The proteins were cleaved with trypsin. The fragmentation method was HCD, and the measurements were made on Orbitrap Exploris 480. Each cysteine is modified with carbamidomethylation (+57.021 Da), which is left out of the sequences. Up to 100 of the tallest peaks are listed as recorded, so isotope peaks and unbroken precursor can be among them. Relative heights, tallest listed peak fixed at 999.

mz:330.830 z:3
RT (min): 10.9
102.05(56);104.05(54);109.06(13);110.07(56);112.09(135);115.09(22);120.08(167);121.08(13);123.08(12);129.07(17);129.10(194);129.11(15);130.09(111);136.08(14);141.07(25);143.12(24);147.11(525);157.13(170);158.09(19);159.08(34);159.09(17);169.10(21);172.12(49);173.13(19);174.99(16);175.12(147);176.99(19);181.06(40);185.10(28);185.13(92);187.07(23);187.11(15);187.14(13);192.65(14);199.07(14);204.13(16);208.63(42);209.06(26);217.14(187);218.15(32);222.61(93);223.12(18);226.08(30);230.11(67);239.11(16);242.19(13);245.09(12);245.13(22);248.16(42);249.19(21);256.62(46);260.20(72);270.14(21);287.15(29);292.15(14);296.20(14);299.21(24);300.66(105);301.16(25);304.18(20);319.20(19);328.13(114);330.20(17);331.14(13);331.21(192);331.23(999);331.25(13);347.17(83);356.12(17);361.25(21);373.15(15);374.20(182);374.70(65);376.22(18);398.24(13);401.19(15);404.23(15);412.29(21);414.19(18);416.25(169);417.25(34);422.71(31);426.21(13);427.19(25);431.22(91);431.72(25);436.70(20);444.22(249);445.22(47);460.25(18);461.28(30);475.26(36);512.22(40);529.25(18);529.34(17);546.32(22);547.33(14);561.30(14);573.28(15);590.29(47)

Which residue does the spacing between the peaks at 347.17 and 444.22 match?
Taking the difference yields 97.05, in agreement with proline (P), residue mass 97.05.

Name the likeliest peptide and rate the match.
1. ENFRPGDR (confidence 0.99)

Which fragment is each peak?
102.05  a1
112.09  immonium R-17
120.08  immonium F
121.08  immonium F iso1
129.11  immonium R
158.09  y1-17
175.12  y1
222.61  y4^2+
223.12  y4^2+ iso1
226.08  b2-18
292.15  y5-17^2+
300.66  y5^2+
301.16  y5^2+ iso1
347.17  y3
373.15  b3-18
374.20  y6^2+
374.70  y6^2+ iso1
422.71  y7-17^2+
426.21  y4-18
427.19  y4-17
431.22  y7^2+
431.72  y7^2+ iso1
444.22  y4
445.22  y4 iso1
529.25  b4-18

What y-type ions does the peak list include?
y1, y3, y4, y5, y6 and y7.

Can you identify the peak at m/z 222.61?
The identity of the m/z 222.61 peak is y4^2+: the last 4 residues (PGDR), charge 2+.

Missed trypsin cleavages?
There are none.